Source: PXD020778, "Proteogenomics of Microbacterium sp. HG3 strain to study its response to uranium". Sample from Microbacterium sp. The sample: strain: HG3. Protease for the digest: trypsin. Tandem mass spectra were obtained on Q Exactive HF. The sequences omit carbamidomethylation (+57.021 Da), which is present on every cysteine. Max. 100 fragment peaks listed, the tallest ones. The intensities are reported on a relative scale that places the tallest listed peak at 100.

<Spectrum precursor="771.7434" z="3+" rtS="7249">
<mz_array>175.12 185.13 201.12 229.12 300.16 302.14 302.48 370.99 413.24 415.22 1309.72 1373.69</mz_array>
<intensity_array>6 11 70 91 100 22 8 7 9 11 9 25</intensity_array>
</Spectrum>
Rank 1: DLALLSDVLPTAFHGLM[+15.9949]EAGVK, about even
Identified fragments: 1373.69 -> y13, 229.12 -> b2, 300.16 -> b3, 413.24 -> b4, 201.12 -> a2, 185.13 -> internal LA, 302.14 -> internal SDV, 415.22 -> internal LSDV